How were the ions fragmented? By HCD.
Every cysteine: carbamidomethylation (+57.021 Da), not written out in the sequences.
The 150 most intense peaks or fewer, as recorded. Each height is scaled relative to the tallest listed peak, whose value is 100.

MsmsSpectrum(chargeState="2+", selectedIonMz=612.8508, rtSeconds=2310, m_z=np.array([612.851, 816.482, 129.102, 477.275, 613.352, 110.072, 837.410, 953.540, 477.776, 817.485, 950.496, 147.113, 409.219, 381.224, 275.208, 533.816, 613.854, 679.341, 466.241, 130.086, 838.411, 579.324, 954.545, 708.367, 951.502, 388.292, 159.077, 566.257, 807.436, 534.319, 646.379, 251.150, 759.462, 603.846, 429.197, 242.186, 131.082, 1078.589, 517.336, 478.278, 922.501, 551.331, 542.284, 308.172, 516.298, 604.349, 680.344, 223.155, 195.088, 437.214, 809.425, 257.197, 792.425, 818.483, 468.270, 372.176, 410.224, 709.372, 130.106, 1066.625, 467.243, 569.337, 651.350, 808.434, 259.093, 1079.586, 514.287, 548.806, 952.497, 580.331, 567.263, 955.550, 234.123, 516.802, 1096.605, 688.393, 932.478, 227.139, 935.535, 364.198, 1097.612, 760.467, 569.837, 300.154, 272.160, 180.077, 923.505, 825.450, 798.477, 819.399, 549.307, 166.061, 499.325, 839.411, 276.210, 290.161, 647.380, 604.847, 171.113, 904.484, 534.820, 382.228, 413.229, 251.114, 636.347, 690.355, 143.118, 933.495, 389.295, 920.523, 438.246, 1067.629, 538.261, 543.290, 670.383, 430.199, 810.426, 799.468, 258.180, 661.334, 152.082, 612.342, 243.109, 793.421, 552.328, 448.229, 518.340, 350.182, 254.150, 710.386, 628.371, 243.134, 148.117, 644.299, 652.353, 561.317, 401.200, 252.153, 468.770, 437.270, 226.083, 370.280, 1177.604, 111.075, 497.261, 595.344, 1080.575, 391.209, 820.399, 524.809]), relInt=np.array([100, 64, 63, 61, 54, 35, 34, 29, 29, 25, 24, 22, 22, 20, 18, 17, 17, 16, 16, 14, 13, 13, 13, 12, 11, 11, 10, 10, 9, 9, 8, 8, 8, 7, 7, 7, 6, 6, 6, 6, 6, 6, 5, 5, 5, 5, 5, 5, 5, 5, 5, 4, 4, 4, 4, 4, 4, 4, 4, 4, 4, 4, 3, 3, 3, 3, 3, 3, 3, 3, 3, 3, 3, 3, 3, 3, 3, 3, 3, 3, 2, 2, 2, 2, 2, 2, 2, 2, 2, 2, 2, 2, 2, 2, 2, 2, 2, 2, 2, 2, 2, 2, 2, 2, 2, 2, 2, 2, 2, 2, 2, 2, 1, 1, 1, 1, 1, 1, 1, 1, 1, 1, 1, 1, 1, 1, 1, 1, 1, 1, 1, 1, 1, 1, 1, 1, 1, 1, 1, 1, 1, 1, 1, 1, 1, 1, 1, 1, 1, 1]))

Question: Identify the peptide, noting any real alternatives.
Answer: SALHGIEELKK (prob. 99%)

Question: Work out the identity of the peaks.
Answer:
110.072: imm H
111.075: imm H M+1
129.102: y1-18
130.086: y1-17
130.106: y1-18 M+1
131.082: a2
143.118: internal-GI-28
147.113: y1
148.117: y1 M+1
159.077: b2
171.113: internal-GI
195.088: internal-HG
223.155: internal-LH-28
242.186: internal-LK
243.134: internal-IE
251.150: internal-LH
252.153: internal-LH M+1
254.150: b3-18
257.197: y2-18
258.180: y2-17
259.093: internal-EE
272.160: b3
275.208: y2
276.210: y2 M+1
300.154: internal-GIE
308.172: internal-LHG
370.280: y3-18
372.176: internal-IEE
381.224: a4
382.228: a4 M+1
388.292: y3
389.295: y3 M+1
391.209: b4-18
409.219: b4
410.224: b4 M+1
429.197: internal-GIEE
430.199: internal-GIEE M+1
437.214: internal-HGIE
438.246: a5
448.229: b5-18
466.241: b5
467.243: b5 M+1
468.270: y8-18^2
468.770: y8-18^2 M+1
477.275: y8^2
477.776: y8^2 M+1
478.278: y8^2 M+2
499.325: y4-18
517.336: y4
518.340: y4 M+1
524.809: y9-18^2
533.816: y9^2
534.319: y9^2 M+1
534.820: y9^2 M+2
551.331: a6
561.317: b6-18
569.337: y10^2
569.837: y10^2 M+1
579.324: b6
580.331: b6 M+1
603.846: precursor-18^2
604.349: precursor-18^2 M+1
604.847: precursor-18^2 M+2
612.851: precursor^2
613.352: precursor^2 M+1
613.854: precursor^2 M+2
628.371: y5-18
646.379: y5
647.380: y5 M+1
690.355: b7-18
708.367: b7
709.372: b7 M+1
759.462: y6
760.467: y6 M+1
798.477: y7-18
816.482: y7
817.485: y7 M+1
818.483: y7 M+2
819.399: b8-18
820.399: b8-18 M+1
837.410: b8
838.411: b8 M+1
839.411: b8 M+2
922.501: a9
923.505: a9 M+1
932.478: b9-18
935.535: y8-18
950.496: b9
951.502: b9 M+1
952.497: b9 M+2
953.540: y8
954.545: y8 M+1
955.550: y8 M+2
1066.625: y9
1067.629: y9 M+1
1078.589: b10
1079.586: b10 M+1

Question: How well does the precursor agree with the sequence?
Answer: The m/z should be 612.8510 in theory, so the error is -0.3 ppm.

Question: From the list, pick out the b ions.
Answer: b2, b3, b4, b5, b6, b7, b8, b9 and b10.